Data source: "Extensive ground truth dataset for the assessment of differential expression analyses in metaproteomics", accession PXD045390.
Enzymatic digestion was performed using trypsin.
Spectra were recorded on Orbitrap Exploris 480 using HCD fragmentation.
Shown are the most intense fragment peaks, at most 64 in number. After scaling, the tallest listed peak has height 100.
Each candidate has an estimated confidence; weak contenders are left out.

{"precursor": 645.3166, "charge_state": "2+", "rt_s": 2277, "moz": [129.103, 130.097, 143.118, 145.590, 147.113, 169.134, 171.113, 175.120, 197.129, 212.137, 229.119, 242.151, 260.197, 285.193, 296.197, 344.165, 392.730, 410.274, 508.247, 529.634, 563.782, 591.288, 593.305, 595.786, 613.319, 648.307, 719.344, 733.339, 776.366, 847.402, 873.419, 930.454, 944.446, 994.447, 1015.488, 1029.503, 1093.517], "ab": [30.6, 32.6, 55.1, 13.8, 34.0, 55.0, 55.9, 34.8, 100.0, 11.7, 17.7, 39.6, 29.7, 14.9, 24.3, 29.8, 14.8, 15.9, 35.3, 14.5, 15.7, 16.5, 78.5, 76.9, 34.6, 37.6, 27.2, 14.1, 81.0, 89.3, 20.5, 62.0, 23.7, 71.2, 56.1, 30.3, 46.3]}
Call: VPVM[Oxidation]AGAGSNNTR (prob. 99%)
Elemental formula: C51H88N18O19S
Theoretical neutral mass: 1288.6194 Da
Matched intensity: 53%
Bonds covered: 9 of 12
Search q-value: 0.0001
Stretches of unproven order: S9-T12
Peaks accounted for: 169.134 (a2), 175.120 (y1), 197.129 (b2), 296.197 (b3), 344.165 (PVM[Oxidation] internal), 563.782 (y12-CH4SO(2+)), 591.288 (y5), 595.786 (y12(2+)), 613.319 (precursor-CH4SO(2+)), 648.307 (y6), 719.344 (y7), 776.366 (y8), 847.402 (y9), 994.447 (y10), 1029.503 (y11-CH4SO), 1093.517 (y11)